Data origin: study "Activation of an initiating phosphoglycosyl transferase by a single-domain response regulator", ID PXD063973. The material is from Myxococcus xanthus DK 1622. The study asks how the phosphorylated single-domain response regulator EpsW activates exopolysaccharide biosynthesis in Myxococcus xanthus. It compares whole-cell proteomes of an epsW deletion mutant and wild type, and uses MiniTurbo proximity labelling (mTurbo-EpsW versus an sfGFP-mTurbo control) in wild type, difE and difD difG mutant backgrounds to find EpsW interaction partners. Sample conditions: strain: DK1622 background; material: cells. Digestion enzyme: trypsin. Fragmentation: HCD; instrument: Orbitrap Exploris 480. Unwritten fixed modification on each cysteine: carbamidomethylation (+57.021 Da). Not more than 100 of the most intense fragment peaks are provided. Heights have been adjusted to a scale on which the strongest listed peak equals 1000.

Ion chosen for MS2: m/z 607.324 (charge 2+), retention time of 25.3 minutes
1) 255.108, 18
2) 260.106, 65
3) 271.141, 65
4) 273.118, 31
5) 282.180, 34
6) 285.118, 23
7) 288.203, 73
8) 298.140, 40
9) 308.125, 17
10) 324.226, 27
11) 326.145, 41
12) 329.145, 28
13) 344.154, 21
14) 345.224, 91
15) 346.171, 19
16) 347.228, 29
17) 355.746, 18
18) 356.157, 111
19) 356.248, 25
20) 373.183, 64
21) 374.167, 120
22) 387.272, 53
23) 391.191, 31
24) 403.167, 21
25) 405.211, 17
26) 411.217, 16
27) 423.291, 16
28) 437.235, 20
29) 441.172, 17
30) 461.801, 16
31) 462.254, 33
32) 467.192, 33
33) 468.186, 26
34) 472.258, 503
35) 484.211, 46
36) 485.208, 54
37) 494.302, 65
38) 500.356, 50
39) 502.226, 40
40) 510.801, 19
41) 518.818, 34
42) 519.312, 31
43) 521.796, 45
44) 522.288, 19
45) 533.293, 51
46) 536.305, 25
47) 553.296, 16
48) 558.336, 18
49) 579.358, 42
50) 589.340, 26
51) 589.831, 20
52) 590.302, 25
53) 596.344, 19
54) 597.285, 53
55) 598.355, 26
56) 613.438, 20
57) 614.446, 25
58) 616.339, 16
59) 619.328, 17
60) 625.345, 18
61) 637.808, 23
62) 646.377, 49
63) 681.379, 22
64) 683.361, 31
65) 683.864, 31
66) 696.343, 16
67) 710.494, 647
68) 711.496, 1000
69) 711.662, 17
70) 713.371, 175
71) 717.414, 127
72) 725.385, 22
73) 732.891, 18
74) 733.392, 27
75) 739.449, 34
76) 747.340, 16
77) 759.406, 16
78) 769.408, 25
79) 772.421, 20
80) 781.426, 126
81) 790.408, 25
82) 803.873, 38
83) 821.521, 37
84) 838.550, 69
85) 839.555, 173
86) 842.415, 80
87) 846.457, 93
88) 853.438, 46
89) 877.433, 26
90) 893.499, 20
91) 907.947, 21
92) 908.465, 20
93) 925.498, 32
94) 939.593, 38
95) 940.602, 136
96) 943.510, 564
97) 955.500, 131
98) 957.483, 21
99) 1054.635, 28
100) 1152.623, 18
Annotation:
- y3 +LSK, 347.228
- y4 +D, 462.254
- y5 +A, 533.293
- y6 +L, 646.377
- y7 +A, 717.414
- y8 +E, 846.457
- y9 +P, 943.510
- y9(2+), 472.258
- y10(2+) +V, 521.796
- b3 +GNV, 271.141
- y9-18, 925.498
- internal PEA, 298.140
- internal PEALAD, 597.285
Candidates, best first:
1. GNVPEALADLSK [almost certain, 99%]
Chemical formula: C52H88N14O19 | Calculated mass: 1212.6350 Da | Bonds covered: 8 of 11 | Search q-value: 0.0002 | Source protein: Tetratricopeptide repeat protein (MXAN_2459, Q1D9J4) | Position in protein: 134-145 | Protein's organism: Myxococcus xanthus | Neutral mass: 1212.633 Da | Order not fixed by the main ion series: G1-N2, L10-K12
Looks chimeric with: ASNTQPILVLR, 2+, precursor 606.36. Ions: b3 273.118, y2 288.203, b4 374.167, y3 387.272, y4 500.356, b5 502.226, y5 613.438, y6 710.494, y7 838.550, y8 939.593